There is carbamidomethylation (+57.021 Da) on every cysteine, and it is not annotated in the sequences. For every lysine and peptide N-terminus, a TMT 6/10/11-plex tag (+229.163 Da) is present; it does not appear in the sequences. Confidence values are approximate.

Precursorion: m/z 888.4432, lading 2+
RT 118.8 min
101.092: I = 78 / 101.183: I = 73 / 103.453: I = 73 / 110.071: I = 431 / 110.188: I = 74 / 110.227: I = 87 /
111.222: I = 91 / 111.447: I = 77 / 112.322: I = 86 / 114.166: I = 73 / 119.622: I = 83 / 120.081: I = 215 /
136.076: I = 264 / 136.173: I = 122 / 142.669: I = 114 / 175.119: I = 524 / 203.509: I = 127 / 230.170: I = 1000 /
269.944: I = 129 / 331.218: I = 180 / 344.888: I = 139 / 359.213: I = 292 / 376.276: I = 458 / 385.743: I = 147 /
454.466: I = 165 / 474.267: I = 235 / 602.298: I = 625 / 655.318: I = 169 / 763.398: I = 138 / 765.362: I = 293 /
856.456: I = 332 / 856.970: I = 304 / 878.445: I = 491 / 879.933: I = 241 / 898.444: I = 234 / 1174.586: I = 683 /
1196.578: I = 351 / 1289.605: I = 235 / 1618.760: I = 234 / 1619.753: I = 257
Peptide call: EQDYIFGNYIER [0.99]
Modified residues: only the fixed ones | Chemical formula: C78[13C]4H119N18[15N]O25 | Calculated mass: 1774.8729 Da | Precursor error: -0.6 ppm | Explained intensity: 57% | Bonds covered: 7 of 11 | From protein: Inter-alpha-trypsin inhibitor heavy chain H3 (ITIH3, A0ABI8ADJ3) | Protein positions: 538-549
Assigned peaks:
tag ion: 230.170
y9: 1174.586
b3: 602.298
y1: 175.119
b5: 878.445
b8: 1196.578
b4: 765.362
b1: 359.213
imm Y: 136.076
prec-NH3 2+: 879.933
y10: 1289.605
y7: 898.444
imm F: 120.081
a1: 331.218

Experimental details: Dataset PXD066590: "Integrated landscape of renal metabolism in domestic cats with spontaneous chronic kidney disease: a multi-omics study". The origin of the sample is Felis catus. Conditions of this sample: material: kidney medulla. Proteins were proteolysed with trypsin. The peptides were measured on Orbitrap Fusion Lumos.